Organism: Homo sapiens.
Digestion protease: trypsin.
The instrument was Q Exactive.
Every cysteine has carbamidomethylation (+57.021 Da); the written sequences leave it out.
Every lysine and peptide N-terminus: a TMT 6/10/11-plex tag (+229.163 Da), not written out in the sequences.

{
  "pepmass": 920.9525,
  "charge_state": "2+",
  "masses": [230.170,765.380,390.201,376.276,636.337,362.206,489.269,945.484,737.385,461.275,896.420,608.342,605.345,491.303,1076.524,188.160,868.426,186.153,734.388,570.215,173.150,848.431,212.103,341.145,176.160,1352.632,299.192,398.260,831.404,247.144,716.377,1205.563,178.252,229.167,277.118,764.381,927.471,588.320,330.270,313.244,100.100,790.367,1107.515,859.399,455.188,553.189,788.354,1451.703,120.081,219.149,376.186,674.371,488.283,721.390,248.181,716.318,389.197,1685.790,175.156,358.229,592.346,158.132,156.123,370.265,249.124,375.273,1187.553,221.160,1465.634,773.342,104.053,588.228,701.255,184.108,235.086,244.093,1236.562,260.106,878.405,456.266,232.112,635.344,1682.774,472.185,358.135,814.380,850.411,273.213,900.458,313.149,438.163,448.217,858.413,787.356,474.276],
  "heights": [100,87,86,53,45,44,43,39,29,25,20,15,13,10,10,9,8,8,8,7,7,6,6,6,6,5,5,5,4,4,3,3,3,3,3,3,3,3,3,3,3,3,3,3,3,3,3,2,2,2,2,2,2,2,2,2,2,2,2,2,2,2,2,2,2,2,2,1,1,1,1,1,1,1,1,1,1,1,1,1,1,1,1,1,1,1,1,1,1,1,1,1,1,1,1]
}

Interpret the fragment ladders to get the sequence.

Given a precursor m/z of 920.9525 and a charge of 2+, the neutral mass equals 1839.890 Da.

Reading from the C-terminal end, the y series starts at water plus a proton (19.018):
y1 376.276: +357.258 = K(+229.16)
y2 491.303: +115.027 = D
y3 605.345: +114.042 = N
y4 734.388: +129.043 = E
y5 848.431: +114.043 = N
y6 945.484: +97.053 = P
y7 1076.524: +131.040 = M
y8 1205.563: +129.039 = E
y9 1352.632: +147.069 = F
y10 1451.703: +99.071 = V
Going from the last y ion to the whole peptide (MH+): 389.19 = C(+57.02) with the terminal +229.16

The b series goes from the N-terminus, and its starting value is a proton (1.007):
b1 390.201: +389.194 = C(+57.02) with the terminal +229.16
b2 489.269: +99.068 = V
b3 636.337: +147.068 = F
b4 765.380: +129.043 = E
b5 896.420: +131.040 = M
b7 1107.515: +211.095 = a gap (could be N + P, in either order)
b8 1236.562: +129.047 = E
b10 1465.634: +229.072 = a gap (could be D + N, in either order)
Remaining mass between the last b ion and MH+ - H2O: 357.25 = K(+229.16)

For the matched peptide, CVFEMPNENDK, the calculated mass is 1839.890 Da.

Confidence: confident
Peaks accounted for:
imm M: 104.05
imm F: 120.08
PN-CO internal: 184.11
PN internal: 212.10
VF-CO internal: 219.15
cleaved tag: 230.17
NE internal: 244.09
VF internal: 247.14
FE-CO internal: 249.12
FE internal: 277.12
PNE internal: 341.15
NEN internal: 358.14
a1: 362.21
VFE internal: 376.19
y1: 376.28
b1: 390.20
PNEN internal: 455.19
a2: 461.28
EMPN internal: 472.19
y2-NH3: 474.28
b2: 489.27
y2: 491.30
PNEND internal: 570.22
y3-NH3: 588.32
y3: 605.35
a3: 608.34
b3: 636.34
y4-H2O: 716.38
y4: 734.39
a4: 737.39
b4: 765.38
y5-NH3: 831.40
y5: 848.43
a5: 868.43
b5-H2O: 878.41
b5: 896.42
y6-H2O: 927.47
y6: 945.48
y7: 1076.52
b7: 1107.52
y8-H2O: 1187.55
y8: 1205.56
b8: 1236.56
y9: 1352.63
y10: 1451.70
b10: 1465.63